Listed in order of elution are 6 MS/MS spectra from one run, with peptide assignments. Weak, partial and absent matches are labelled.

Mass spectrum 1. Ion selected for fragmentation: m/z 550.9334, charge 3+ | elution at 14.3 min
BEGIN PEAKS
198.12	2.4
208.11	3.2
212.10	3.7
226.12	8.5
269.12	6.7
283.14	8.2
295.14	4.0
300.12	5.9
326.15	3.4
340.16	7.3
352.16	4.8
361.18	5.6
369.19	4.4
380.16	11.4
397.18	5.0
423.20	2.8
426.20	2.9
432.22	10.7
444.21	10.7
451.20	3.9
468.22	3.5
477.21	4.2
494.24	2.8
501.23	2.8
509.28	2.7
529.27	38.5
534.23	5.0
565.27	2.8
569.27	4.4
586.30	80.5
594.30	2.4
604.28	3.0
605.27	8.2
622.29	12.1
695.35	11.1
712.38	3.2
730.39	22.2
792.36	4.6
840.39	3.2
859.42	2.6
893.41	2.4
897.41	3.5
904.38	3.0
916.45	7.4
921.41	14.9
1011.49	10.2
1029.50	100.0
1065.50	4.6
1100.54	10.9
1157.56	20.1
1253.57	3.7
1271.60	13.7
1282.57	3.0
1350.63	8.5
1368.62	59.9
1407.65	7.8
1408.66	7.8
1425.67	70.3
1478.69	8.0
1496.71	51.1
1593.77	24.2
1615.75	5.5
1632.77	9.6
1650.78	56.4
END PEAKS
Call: none found

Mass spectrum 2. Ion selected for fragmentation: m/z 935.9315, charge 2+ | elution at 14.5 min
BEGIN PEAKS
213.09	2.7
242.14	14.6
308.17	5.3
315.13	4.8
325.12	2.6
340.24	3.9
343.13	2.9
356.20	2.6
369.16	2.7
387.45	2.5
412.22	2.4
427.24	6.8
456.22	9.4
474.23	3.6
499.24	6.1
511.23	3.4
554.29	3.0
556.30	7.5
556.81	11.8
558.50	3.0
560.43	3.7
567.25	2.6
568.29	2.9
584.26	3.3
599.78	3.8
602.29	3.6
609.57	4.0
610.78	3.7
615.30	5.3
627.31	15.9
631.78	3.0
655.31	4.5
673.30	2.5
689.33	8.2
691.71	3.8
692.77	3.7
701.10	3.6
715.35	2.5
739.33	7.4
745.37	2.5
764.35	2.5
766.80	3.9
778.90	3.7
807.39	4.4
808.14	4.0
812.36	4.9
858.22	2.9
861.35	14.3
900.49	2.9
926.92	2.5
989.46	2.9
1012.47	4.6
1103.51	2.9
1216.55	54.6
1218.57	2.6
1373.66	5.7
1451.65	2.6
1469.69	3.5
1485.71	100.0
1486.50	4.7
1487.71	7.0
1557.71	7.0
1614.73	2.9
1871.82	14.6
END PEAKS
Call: GEAGAP(+15.99)GVP(+15.99)GGKGDSGAP(+15.99)GER
Match probability: 0.70
Other candidates: another sequence or form (confidence 0.30)
Fragment ions: 1485.71 is y16, 1216.55 is y13, 627.31 is a8, 861.35 is y9, 456.22 is y4-18, 689.33 is y7, 315.13 is b4, 655.31 is b8, 807.39 is y18(2+), 599.78 is y13-18(2+), 602.29 is y6, 474.23 is y4, 989.46 is y10, 1103.51 is y12, 356.20 is internal-P(+15.99)GGK, 926.92 is p-18(2+)

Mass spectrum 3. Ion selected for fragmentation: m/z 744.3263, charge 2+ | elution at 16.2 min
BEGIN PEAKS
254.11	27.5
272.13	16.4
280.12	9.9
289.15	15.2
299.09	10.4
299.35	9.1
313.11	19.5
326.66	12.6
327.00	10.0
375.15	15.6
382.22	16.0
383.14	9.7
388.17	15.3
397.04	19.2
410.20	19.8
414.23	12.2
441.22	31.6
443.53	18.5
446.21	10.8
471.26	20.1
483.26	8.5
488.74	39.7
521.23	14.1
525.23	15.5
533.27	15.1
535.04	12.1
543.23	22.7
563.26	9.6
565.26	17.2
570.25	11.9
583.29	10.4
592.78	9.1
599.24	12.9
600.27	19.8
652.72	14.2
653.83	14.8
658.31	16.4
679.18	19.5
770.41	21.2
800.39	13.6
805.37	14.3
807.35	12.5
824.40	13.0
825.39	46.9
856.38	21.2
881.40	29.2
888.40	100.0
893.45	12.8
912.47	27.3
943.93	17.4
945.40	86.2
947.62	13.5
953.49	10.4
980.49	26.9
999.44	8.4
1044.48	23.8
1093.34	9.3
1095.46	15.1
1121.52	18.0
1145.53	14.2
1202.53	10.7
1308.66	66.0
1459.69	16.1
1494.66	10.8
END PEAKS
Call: GDP(+15.99)GTVGP(+15.99)P(+15.99)GPM(+15.99)GER
Match probability: 0.35
Other candidates: GDP(+15.99)GTVGP(+15.99)P(+15.99)GP(+15.99)MGER (confidence 0.25); GDP(+15.99)GTVGPP(+15.99)GP(+15.99)M(+15.99)GER (confidence 0.10); another sequence or form (confidence 0.30)
Fragment ions, taking the likeliest candidate: 888.40 is y8, 945.40 is y9, 1044.48 is y10, 543.23 is b6, 600.27 is b7, 658.31 is y13(2+), 525.23 is b6-18, 388.17 is y7(2+), 1145.53 is y11, 1202.53 is y12, 592.78 is y12-18(2+)

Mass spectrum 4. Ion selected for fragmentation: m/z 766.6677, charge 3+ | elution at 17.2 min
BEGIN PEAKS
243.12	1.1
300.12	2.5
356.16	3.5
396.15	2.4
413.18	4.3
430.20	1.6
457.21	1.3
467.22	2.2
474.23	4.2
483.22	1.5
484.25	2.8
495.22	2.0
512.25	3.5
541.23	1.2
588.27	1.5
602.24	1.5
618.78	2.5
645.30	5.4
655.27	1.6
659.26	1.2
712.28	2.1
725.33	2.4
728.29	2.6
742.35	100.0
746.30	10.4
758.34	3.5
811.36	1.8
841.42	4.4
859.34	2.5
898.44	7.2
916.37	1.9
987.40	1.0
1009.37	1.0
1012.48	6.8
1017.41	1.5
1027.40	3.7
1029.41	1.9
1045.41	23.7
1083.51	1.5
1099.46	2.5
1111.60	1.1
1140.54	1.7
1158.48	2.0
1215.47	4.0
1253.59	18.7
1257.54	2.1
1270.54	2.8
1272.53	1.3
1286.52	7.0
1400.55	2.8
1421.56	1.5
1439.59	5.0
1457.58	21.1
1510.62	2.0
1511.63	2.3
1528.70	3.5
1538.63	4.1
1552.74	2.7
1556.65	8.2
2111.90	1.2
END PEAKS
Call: GEDGKDGSP(+15.99)GEP(+15.99)GANGVPGNP(+15.99)GER
Match probability: 0.75
Other candidates: another sequence or form (confidence 0.25)
Fragment ions: 742.35 is y7, 1045.41 is b11, 1457.58 is b16, 1253.59 is y13, 746.30 is b8, 1556.65 is b17, 898.44 is y9, 1286.52 is b14, 1012.48 is y10, 645.30 is y6, 1439.59 is b16-18, 841.42 is y8, 413.18 is internal-P(+15.99)GANG, 474.23 is y4, 1538.63 is b17-18, 1215.47 is b13, 1027.40 is b11-18, 356.16 is internal-P(+15.99)GAN, 512.25 is internal-P(+15.99)GANGV, 1400.55 is b15, 728.29 is b8-18, 300.12 is internal-P(+15.99)GE, 618.78 is y13-17(2+), 859.34 is b9, 725.33 is y7-17, 916.37 is b10, 811.36 is y17-18(2+), 1140.54 is y12, 602.24 is b6, 588.27 is y5, 1017.41 is a11, 1083.51 is y11, 457.21 is y4-17, 2111.90 is y22, 659.26 is b7, 541.23 is internal-P(+15.99)GEP(+15.99)GA

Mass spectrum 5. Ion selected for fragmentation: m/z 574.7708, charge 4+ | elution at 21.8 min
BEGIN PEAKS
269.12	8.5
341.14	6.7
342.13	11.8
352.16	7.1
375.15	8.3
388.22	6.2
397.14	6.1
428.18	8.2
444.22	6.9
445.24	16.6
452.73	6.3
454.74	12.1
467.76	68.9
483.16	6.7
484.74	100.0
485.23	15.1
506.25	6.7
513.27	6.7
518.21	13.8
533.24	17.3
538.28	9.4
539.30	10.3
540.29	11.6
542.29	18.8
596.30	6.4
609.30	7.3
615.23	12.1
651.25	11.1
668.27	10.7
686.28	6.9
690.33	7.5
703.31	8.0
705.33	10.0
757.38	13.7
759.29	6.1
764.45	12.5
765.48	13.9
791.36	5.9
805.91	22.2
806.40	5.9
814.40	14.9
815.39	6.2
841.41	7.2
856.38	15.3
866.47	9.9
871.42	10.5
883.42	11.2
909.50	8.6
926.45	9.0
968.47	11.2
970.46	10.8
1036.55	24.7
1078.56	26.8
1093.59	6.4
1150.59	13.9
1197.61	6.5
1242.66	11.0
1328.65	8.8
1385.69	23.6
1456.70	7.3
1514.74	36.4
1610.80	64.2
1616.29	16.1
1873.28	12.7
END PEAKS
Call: GENGSP(+15.99)GAPGAP(+15.99)GHP(+15.99)GPP(+15.99)GPVGPSGK
Match probability: 0.30
Other candidates: another sequence or form (confidence 0.70)
Fragment ions: 1610.80 is y18, 1078.56 is y12, 1385.69 is y15, 805.91 is y18(2+), 445.24 is y5, 757.38 is y17(2+), 454.74 is y10(2+), 615.23 is b7, 668.27 is b8-18, 926.45 is y21(2+), 1456.70 is y16, 841.41 is y19(2+), 686.28 is b8, 1197.61 is y13-18, 388.22 is y4

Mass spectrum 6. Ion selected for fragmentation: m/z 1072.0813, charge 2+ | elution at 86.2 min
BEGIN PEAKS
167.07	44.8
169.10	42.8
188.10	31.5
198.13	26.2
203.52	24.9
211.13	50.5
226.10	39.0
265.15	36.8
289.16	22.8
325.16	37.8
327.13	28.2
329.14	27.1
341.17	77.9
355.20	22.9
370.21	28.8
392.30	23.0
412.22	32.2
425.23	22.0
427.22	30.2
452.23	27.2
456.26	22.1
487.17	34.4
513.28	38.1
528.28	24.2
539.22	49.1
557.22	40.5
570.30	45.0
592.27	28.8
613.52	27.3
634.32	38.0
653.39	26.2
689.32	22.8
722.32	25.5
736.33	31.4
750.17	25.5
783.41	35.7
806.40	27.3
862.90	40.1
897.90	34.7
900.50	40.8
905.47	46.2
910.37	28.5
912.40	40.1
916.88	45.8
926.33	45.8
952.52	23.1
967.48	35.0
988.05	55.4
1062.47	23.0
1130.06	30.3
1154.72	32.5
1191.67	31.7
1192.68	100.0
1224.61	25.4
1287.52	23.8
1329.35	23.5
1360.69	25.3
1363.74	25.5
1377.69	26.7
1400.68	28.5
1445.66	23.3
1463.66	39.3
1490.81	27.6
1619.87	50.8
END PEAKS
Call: GLP(+15.99)GIAGALGEP(+15.99)GPLGIAGPP(+15.99)GAR
Match probability: 0.35
Other candidates: another sequence or form (confidence 0.65)
Fragment ions: 570.30 is y6, 513.28 is y5, 1191.67 is y13, 1490.81 is y16, 1360.69 is y15-17, 952.52 is b11

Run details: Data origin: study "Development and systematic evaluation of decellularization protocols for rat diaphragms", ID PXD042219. The sample was taken from Rattus norvegicus. About 5 mg decellularized diaphragm tissue was homogenized and lyophilized, then digested by filter-aided sample preparation (FASP). Nano-LC (UltiMate 3000) coupled to an ESI-QTOF Impact II mass spectrometer. Proteins were cut into peptides with trypsin. Instrument = impact II.